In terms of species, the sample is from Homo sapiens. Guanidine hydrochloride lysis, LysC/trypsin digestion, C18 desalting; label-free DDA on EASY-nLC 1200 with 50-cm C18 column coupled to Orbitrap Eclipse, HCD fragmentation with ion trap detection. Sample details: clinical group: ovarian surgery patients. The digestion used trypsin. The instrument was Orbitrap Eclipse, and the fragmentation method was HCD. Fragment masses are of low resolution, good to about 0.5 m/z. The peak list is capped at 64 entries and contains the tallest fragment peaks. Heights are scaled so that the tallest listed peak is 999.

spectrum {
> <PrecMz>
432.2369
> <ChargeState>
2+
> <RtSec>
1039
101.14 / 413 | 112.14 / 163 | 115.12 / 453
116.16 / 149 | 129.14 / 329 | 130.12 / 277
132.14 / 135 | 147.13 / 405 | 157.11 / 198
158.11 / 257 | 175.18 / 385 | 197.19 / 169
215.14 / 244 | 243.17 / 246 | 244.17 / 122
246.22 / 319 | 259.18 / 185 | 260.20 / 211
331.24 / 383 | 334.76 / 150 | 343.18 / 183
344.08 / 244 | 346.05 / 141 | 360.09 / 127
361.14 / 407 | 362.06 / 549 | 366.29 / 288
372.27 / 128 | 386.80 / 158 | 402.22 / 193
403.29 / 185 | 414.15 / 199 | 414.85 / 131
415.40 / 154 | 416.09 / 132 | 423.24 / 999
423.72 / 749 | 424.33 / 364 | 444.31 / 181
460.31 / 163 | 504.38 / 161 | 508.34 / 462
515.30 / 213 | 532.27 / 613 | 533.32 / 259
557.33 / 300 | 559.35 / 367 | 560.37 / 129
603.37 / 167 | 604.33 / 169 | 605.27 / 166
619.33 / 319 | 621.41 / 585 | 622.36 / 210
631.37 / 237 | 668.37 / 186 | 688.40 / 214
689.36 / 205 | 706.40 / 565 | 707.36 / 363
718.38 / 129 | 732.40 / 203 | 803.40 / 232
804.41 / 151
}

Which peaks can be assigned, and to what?
423.24 (p-18^2), 621.41 (y5), 508.34 (y4), 115.12 (b2), 361.14 (y3), 147.13 (y1), 129.14 (y1-18), 243.17 (b3), 215.14 (a3), 260.20 (y2), 622.36 (y5 M+1), 732.40 (y6-17), 604.33 (b6), 603.37 (y5-18)

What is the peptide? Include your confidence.
GGQIM(+15.99)TLK (high, 99%)

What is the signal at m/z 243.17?
m/z 243.17 is due to b3, that is, the first 3 residues (GGQ), charge 1+.

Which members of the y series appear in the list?
y1, y2, y3, y4 and y5.

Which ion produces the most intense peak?
m/z 423.24 is identified as p-18^2, representing the whole peptide after loss of water.

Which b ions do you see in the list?
b2, b3 and b6.